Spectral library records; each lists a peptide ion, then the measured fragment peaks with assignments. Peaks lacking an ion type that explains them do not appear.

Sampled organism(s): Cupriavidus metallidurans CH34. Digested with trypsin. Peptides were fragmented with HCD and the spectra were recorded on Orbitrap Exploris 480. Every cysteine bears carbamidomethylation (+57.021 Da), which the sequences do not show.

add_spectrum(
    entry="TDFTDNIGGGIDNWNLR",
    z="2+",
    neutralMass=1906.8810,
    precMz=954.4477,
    ions={175.119: (12, "y1"), 189.087: (3, "a2"), 217.081: (15, "b2"), 221.128: (2, "int FT-CO"), 230.077: (3, "int DN"), 231.112: (2, "int FT-H2O"), 249.123: (5, "int FT"), 288.202: (4, "y2"), 331.124: (7, "int TDN"), 346.139: (5, "b3-H2O"), 364.150: (10, "b3"), 402.244: (6, "y3"), 444.208: (2, "int TDNI"), 447.183: (4, "b4-H2O"), 465.198: (4, "b4"), 478.193: (4, "int FTDN"), 562.214: (4, "b5-H2O"), 580.226: (5, "b5"), 588.325: (7, "y4"), 676.257: (4, "b6-H2O"), 677.244: (7, "b6-NH3"), 694.265: (5, "b6"), 702.368: (24, "y5"), 807.353: (4, "b7"), 817.395: (9, "y6"), 930.475: (3, "y7"), 987.500: (9, "y8"), 1044.520: (18, "y9"), 1083.529: (3, "y10-H2O"), 1084.514: (5, "y10-NH3"), 1101.542: (100, "y10"), 1214.628: (14, "y11"), 1328.669: (11, "y12"), 1443.700: (9, "y13"), 1544.742: (5, "y14")}
)
Assignment confidence: 0.99

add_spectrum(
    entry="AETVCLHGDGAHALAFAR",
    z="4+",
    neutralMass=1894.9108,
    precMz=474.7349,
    ions={158.093: (7, "y1-NH3"), 173.092: (100, "a2"), 173.128: (87, "int TV-CO"), 175.119: (31, "y1"), 183.113: (5, "int TV-H2O"), 195.088: (9, "int HG"), 201.087: (41, "b2"), 201.123: (19, "int TV"), 209.102: (6, "int AH"), 223.155: (6, "int LH-CO"), 229.129: (5, "y2-NH3"), 246.156: (5, "y2"), 251.151: (10, "int LH"), 260.106: (5, "int VC"), 310.116: (7, "int HGD"), 361.154: (9, "int TVC"), 393.224: (34, "y3"), 408.207: (8, "y12(3+)"), 411.181: (14, "int CLH"), 457.257: (10, "y9(2+)"), 464.261: (37, "y4"), 499.248: (11, "y14(3+)"), 532.269: (9, "y15(3+)"), 543.277: (28, "y11(2+)"), 577.346: (54, "y5"), 602.803: (7, "y12-H2O(2+)"), 603.300: (7, "y12-NH3(2+)"), 611.806: (54, "y12(2+)"), 648.382: (61, "y6"), 668.351: (10, "y13(2+)"), 739.851: (5, "y14-NH3(2+)"), 748.368: (18, "y14(2+)"), 785.448: (13, "y7"), 913.503: (12, "y9"), 1028.527: (8, "y10"), 1085.547: (33, "y11"), 1222.606: (6, "y12")}
)
Assignment confidence: 0.99

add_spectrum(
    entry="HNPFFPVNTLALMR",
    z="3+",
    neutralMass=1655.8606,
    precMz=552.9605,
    ions={175.118: (82, "y1"), 235.082: (16, "b2-NH3"), 252.109: (76, "b2"), 306.158: (15, "y2"), 490.280: (54, "y4"), 496.230: (27, "b4"), 603.365: (38, "y5"), 615.300: (33, "a5"), 643.296: (100, "b5"), 704.410: (23, "y6"), 818.457: (87, "y7")}
)
Assignment confidence: 0.99

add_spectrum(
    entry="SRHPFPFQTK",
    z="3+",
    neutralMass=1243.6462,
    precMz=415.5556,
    ions={130.086: (19, "y1-NH3"), 147.113: (33, "y1"), 191.104: (8, "b3(2+)"), 227.113: (19, "b2-NH3"), 244.140: (39, "b2"), 248.160: (15, "y2"), 310.674: (9, "y5(2+)"), 353.207: (12, "a3"), 358.208: (12, "y3-H2O"), 359.195: (18, "y3-NH3"), 364.173: (9, "b3-NH3"), 373.184: (24, "int PFQ"), 376.222: (12, "y3"), 381.199: (100, "b3"), 474.236: (8, "int PFQT"), 478.251: (7, "b4"), 523.288: (16, "y4"), 620.342: (45, "y5"), 625.321: (16, "b5")}
)
Assignment confidence: 0.99

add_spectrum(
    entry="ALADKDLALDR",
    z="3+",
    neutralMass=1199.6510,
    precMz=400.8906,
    ions={157.133: (100, "a2"), 158.092: (9, "y1-NH3"), 175.119: (56, "y1"), 185.128: (22, "b2"), 201.124: (16, "int DL-CO"), 229.118: (20, "int DL"), 244.129: (11, "int DK"), 273.119: (5, "y2-NH3"), 290.144: (8, "y2"), 300.155: (9, "int LAD"), 315.167: (4, "int ADK"), 386.204: (4, "y3-NH3"), 403.230: (22, "y3"), 407.228: (4, "y7-NH3(2+)"), 415.738: (11, "y7(2+)"), 430.193: (11, "int ADKD"), 456.258: (4, "b9(2+)"), 474.268: (33, "y4"), 508.772: (9, "y9(2+)"), 587.351: (32, "y5"), 614.311: (6, "b6"), 685.355: (4, "y6-NH3"), 702.378: (54, "y6"), 830.471: (5, "y7"), 945.495: (5, "y8")}
)
Assignment confidence: 0.99

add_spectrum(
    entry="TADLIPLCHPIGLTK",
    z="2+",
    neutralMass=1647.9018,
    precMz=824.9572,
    ions={173.092: (17, "b2"), 197.128: (3, "int LT-H2O"), 201.123: (9, "int DL-CO"), 215.139: (5, "int LT"), 229.117: (8, "int DL"), 248.160: (5, "y2"), 268.165: (4, "int PIG"), 270.106: (3, "b3-H2O"), 288.119: (100, "b3"), 300.156: (5, "int ADL"), 371.175: (6, "int PLC"), 373.208: (30, "a4"), 381.249: (3, "int PIGL"), 383.191: (8, "b4-H2O"), 401.203: (41, "b4"), 418.265: (5, "y4"), 486.293: (5, "a5"), 508.233: (11, "int PLCH"), 514.284: (4, "b5"), 568.318: (13, "y10(2+)"), 610.391: (4, "y6-H2O"), 628.403: (33, "y6"), 718.371: (9, "int PLCHPI"), 765.461: (7, "y7"), 1038.573: (5, "y9"), 1135.626: (90, "y10"), 1248.713: (6, "y11")}
)
Assignment confidence: 0.99